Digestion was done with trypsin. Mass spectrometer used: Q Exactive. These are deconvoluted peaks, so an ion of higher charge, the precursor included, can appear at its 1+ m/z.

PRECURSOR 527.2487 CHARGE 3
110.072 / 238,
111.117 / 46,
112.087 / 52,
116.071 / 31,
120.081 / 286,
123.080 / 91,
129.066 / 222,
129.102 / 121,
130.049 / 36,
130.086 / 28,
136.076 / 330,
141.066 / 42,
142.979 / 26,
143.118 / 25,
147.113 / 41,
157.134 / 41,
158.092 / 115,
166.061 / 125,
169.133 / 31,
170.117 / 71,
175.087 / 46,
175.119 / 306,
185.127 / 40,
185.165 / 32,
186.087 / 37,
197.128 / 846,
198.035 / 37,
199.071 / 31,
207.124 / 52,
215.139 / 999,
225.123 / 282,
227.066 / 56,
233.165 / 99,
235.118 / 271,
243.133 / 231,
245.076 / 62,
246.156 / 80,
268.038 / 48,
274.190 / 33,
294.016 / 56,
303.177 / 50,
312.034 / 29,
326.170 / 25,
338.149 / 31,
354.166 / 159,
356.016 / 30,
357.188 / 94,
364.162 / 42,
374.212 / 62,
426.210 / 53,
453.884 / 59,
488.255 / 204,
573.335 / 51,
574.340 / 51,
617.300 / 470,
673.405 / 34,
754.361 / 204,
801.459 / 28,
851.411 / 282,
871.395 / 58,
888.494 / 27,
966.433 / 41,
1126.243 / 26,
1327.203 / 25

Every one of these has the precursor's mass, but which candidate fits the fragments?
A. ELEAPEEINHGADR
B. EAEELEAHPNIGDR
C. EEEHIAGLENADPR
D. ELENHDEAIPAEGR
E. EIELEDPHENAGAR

(E)
Matched b and y ion counts: 2 for A, 2 for B, 1 for C, 2 for D and 11 for E.

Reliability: 99%
Identified fragments: 175.12 -> y1; 246.16 -> y2; 303.18 -> y3; 374.21 -> y4; 488.26 -> y5; 617.30 -> y6; 754.36 -> y7; 851.41 -> y8; 426.21 -> y8^2; 966.43 -> y9; 243.13 -> b2; 158.09 -> y1-NH3; 357.19 -> y4-NH3; 225.12 -> b2-H2O; 354.17 -> b3-H2O; 215.14 -> a2; 129.07 -> int. AG; 186.09 -> int. NA; 207.12 -> int. PH-CO; 227.07 -> int. ED-H2O; 235.12 -> int. PH; 245.08 -> int. ED; 364.16 -> int. PHE; 110.07 -> imm(H); 112.09 -> imm(R-NH3)